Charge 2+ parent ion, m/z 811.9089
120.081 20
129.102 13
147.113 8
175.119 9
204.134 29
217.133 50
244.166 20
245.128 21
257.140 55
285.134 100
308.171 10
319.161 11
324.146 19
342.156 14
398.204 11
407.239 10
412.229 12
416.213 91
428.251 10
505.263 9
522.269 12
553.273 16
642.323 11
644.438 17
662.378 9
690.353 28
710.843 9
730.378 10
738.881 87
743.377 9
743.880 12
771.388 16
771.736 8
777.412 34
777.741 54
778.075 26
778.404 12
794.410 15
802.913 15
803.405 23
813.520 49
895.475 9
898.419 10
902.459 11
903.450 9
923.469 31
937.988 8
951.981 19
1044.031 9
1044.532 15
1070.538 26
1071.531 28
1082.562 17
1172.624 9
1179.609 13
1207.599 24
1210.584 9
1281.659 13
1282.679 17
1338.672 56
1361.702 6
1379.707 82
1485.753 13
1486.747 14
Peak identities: 147.113 (y1) | 204.134 (y2) | 319.161 (y3) | 416.213 (y4) | 553.273 (y5) | 1071.531 (y10) | 1281.659 (y12) | 1338.672 (y13) | 1485.753 (y14) | 743.377 (y14^2+) | 285.134 (b2) | 342.156 (b3) | 923.469 (b9) | 1070.538 (b10) | 1207.599 (b11) | 129.102 (y1-H2O) | 398.204 (y4-H2O) | 324.146 (b3-H2O) | 257.140 (a2) | 895.475 (a9) | 1179.609 (a11) | 120.081 (Imm-F) | 743.880 (y14^2+ isotope) | 1486.747 (y14 isotope)
Leading candidate: HFGPINSVAFHPDGK
Conf.: 0.99
Next best: nothing close
Modified residues: none
Elemental formula: C75H107N21O20
Explained intensity: 44%
Bonds covered: 10 of 14
Precursor neutral mass: 1621.803 Da

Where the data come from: The sample originates from Homo sapiens. MS/MS fragmentation: HCD.